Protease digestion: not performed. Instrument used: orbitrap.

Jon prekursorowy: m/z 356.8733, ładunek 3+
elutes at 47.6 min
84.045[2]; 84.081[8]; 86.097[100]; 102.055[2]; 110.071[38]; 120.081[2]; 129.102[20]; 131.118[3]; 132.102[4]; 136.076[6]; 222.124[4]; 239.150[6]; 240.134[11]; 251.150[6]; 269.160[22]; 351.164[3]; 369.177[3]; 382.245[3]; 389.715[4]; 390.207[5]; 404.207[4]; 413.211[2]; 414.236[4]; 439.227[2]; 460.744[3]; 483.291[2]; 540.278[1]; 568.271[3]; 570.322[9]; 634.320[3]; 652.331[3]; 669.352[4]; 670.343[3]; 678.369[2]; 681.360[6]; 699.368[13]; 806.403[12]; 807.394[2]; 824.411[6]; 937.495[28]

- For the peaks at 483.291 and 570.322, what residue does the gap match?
  With a residue mass of 87.032, serine (S) matches the gap of 87.031.

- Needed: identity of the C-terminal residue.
  Residue: leucine or isoleucine (L/I).

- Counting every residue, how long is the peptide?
  Its length is 9 residues.

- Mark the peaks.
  {"y1": 132.102, "y2": 269.160, "y3": 382.245, "y4": 483.291, "y5": 570.322, "y6": 699.368, "y7(2+)": 414.236, "b8": 937.495, "y2-H2O": 251.150, "y6-H2O": 681.360, "b6-H2O": 669.352, "b6-NH3": 670.343, "b8-NH3(2+)": 460.744, "int(STLH)": 439.227, "immonium E-H2O": 84.045, "immonium K-NH3": 84.081, "immonium L/I": 86.097, "immonium E": 102.055, "immonium H": 110.071}

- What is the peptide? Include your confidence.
  IQKESTLHL
Confidence: firm
Next best: n/a

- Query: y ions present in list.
  y1, y2, y3, y4, y5, y6 and y7.

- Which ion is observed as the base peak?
  Peak at m/z 86.097, assigned immonium L/I: the immonium ion of leucine or isoleucine.